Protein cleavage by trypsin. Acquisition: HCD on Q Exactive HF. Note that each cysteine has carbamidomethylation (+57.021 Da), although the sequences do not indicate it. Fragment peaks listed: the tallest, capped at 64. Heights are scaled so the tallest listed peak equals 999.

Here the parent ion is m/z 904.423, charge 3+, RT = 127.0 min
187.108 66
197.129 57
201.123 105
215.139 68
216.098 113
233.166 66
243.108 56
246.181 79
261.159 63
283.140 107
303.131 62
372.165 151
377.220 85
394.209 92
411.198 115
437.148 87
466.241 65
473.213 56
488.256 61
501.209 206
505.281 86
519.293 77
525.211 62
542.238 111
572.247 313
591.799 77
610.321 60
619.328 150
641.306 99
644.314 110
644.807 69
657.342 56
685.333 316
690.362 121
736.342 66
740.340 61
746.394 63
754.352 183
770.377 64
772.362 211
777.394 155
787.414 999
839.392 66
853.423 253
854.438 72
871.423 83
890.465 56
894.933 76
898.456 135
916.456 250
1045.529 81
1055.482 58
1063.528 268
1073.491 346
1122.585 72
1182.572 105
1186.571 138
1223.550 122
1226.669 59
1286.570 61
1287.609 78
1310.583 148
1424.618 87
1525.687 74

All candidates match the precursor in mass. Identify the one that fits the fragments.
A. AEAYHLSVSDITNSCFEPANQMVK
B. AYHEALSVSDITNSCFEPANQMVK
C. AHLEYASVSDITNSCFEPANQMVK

Answer: B, AYHEALSVSDITNSCFEPANQMVK. Ion matches (b and y): 21 for A, 23 for B and 20 for C.

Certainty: 99%
Peaks accounted for: {"187.11": "internal SV", "197.13": "internal IT-18", "201.12": "internal LS", "215.14": "internal IT", "216.10": "internal TN", "243.11": "internal NQ", "246.18": "y2", "283.14": "internal PAN", "303.13": "internal TNS", "372.17": "b3", "377.22": "y3", "394.21": "y7(2+)", "411.20": "internal PANQ", "437.15": "internal CFE", "473.21": "a4", "488.26": "y4-17", "501.21": "b4", "505.28": "y4", "542.24": "internal PANQM", "572.25": "b5", "619.33": "y5", "641.31": "internal PANQMV", "644.31": "b12(2+)", "685.33": "b6", "690.36": "y6", "736.34": "b14-17(2+)", "754.35": "b7-18", "770.38": "y7-17", "772.36": "b7", "787.41": "y7", "853.42": "b8-18", "871.42": "b8", "898.46": "y8-18", "916.46": "y8", "1045.53": "y9-18", "1055.48": "b10-18", "1063.53": "y9", "1073.49": "b10", "1186.57": "b11", "1223.55": "y10", "1287.61": "b12", "1310.58": "y11", "1424.62": "y12", "1525.69": "y13"}